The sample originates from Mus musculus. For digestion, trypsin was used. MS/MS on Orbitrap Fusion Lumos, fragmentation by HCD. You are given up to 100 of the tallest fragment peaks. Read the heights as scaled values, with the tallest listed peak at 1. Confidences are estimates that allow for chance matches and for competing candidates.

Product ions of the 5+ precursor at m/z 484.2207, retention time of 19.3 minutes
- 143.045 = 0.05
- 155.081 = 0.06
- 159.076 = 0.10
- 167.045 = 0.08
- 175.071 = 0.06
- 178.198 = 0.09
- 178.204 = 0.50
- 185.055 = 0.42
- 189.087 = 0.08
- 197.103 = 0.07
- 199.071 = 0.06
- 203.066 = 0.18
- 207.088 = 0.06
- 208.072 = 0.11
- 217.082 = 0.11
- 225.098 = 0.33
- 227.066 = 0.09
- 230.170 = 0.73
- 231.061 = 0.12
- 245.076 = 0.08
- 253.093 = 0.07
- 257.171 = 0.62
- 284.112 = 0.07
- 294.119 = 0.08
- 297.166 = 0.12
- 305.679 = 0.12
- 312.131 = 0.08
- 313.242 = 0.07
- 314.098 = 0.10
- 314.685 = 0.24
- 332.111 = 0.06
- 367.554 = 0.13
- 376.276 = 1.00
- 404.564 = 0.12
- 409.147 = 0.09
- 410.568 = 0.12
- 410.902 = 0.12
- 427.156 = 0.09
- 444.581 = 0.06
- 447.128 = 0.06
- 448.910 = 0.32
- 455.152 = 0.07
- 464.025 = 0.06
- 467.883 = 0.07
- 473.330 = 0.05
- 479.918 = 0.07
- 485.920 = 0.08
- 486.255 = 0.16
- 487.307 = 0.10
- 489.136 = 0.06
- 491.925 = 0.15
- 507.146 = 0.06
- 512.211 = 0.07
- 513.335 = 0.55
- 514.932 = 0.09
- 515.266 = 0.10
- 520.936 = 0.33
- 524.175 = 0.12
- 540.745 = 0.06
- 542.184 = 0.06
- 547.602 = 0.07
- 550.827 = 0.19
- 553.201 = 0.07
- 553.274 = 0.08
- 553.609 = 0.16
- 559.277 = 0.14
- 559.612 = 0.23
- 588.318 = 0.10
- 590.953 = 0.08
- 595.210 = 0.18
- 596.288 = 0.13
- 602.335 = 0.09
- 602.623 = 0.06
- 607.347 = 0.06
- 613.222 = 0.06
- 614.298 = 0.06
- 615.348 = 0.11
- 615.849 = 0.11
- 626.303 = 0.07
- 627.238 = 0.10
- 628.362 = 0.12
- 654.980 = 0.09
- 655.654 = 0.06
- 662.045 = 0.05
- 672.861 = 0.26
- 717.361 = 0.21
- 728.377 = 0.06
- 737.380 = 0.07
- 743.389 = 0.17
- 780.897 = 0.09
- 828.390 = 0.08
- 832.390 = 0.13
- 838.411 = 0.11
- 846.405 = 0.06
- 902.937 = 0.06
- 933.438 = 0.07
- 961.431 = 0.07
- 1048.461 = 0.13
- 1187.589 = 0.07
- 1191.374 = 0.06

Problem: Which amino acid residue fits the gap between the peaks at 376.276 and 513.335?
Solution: The gap comes to 137.059. The residue that fits is histidine (H), residue mass 137.059.

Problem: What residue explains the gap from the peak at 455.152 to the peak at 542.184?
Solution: Subtraction gives 87.032, which matches the residue mass of serine (S) (87.032).

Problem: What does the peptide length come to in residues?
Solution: Peptide length = 17 residues.

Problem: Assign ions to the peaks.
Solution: 376.276 [y1 +K(tmt)], 513.335 [y2 +H], 257.171 [y2++], 628.362 [y3 +D], 314.685 [y3++], 743.389 [y4 +D], 550.827 [y5++ +K(tmt)], 367.554 [y5+++], 615.348 [y6++ +E], 410.568 [y6+++], 672.861 [y7++ +D], 448.910 [y7+++], 737.380 [y8++ +E], 491.925 [y8+++], 780.897 [y9++ +S], 520.936 [y9+++], 838.411 [y10++ +D], 559.277 [y10+++], 902.937 [y11++ +E], 654.980 [y13+++ +SA], 231.061 [b2 +DD], 455.152 [b4 +SH], 542.184 [b5 +S], 613.222 [b6 +A], 305.679 [y3-H2O++], 728.377 [y8-H2O++], 524.175 [b5-H2O], 595.210 [b6-H2O], 203.066 [a2], 427.156 [a4], 159.076 [int. SA], 189.087 [int. SE-CO], 197.103 [int. SH-CO], 199.071 [int. SE-H2O], 207.088 [int. SH-H2O], 217.082 [int. SE], 225.098 [int. SH], 227.066 [int. ED-H2O], 245.076 [int. ED], 253.093 [int. DH], 294.119 [int. SHS-H2O], 312.131 [int. SHS], 314.098 [int. EDS-H2O], 332.111 [int. EDS], 487.307 [int. EK(tmt)], 588.318 [int. K(tmt)DD], 602.335 [int. DEK(tmt)], 717.361 [int. DEK(tmt)D], 230.170 [cleaved tag], 410.902 [y6+++ iso1], 559.612 [y10+++ iso1], 615.849 [y6++ iso1]

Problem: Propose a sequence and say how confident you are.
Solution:
1. DDSHSAEDSEDEK(tmt)DDHK(tmt) (99%)

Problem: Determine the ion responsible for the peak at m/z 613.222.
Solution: The signal at m/z 613.222 corresponds to b6, namely the first 6 residues (DDSHSA), charge 1+.

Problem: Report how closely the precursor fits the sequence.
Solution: With a calculated m/z of 484.2206, the error comes to +0.1 ppm.